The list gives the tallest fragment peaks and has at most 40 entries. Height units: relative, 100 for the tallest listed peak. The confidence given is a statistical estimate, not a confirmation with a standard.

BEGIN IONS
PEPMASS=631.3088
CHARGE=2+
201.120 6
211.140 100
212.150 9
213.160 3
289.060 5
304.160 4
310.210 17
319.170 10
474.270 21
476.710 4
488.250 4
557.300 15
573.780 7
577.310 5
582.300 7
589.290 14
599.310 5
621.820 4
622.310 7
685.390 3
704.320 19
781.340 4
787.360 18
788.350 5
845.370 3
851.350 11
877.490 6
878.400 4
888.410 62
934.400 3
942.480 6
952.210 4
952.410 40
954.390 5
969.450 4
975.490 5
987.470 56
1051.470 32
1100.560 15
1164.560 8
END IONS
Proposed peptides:
1. PLVTM[Oxidation]DDAVER: 99%
Modifications: oxidation on M5; Elemental formula: C52H88N14O20S; Calculated mass: 1260.6020 Da; Share of listed intensity explained: 81%; Backbone bonds with an ion: 8 of 10; Taxon: Rattus norvegicus; Order not fixed by the main ion series: A8-V9, E10-R11
Ion assignments: 304.160 (y2), 474.270 (y4), 589.290 (y5), 704.320 (y6), 851.350 (y7), 952.410 (y8), 476.710 (y8++), 1051.470 (y9), 1164.560 (y10), 211.140 (b2), 310.210 (b3), 788.350 (b7), 787.360 (y7-CH4SO), 888.410 (y8-CH4SO), 934.400 (y8-H2O), 987.470 (y9-CH4SO), 1100.560 (y10-CH4SO), 573.780 (y10-H2O++), 599.310 (precursor-CH4SO++), 622.310 (precursor-H2O++), 213.160 (int. LV)

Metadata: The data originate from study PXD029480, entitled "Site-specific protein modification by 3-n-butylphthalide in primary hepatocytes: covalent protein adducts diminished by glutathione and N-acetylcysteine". The sample was sourced from Rattus norvegicus. enzyme=trypsin. These spectra were measured on Q Exactive HF-X.